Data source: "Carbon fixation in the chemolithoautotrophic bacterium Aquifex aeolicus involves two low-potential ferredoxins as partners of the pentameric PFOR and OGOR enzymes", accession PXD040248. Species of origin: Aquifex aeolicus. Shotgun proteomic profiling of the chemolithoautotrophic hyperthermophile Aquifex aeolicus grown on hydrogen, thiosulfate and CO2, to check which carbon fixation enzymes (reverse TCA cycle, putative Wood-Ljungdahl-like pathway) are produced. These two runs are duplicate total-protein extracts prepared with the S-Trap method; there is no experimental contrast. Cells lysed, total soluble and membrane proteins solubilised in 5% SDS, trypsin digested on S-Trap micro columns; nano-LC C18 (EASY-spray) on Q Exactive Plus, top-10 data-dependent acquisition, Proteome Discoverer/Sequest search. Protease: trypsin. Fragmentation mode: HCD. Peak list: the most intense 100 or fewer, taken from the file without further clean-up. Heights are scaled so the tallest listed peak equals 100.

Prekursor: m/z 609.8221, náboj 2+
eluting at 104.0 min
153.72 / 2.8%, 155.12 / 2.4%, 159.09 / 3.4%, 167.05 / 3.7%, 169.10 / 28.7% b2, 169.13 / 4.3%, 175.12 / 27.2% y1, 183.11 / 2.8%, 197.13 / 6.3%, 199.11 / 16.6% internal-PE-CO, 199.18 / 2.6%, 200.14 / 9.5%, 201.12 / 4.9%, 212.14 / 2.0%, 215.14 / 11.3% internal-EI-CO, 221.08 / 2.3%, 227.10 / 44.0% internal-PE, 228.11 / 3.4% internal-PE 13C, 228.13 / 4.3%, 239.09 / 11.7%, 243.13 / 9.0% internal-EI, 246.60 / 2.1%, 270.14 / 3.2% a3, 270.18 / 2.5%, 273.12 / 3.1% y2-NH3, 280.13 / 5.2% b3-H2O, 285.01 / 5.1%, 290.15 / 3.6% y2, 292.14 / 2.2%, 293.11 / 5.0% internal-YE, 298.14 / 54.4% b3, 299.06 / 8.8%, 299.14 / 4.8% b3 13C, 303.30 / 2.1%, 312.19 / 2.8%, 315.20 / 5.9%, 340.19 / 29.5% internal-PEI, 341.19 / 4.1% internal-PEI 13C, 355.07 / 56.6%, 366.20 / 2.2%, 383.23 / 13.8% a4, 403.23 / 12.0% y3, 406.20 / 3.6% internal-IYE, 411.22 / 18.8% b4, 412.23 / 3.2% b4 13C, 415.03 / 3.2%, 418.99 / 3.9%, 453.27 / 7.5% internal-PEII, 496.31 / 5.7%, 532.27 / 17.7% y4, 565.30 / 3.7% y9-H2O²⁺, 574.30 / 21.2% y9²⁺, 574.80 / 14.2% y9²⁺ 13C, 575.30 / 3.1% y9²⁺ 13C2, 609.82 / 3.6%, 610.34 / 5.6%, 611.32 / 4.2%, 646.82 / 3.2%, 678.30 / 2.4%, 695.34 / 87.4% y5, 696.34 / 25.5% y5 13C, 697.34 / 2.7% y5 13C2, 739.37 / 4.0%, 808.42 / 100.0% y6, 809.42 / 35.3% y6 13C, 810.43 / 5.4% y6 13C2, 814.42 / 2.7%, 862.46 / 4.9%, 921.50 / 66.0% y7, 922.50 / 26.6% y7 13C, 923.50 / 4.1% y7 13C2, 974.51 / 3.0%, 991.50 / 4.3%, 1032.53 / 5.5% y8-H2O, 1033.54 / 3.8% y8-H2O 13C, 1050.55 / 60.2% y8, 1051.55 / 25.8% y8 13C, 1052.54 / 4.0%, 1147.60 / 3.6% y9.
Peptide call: APEIIYELDR - 99%
Calculated mass: 1217.6292 Da
Mass error: +0.4 ppm
Matched intensity: 80%
Species: Aquifex aeolicus
Precursor neutral mass: 1217.630 Da
Order not shown by the fragments: none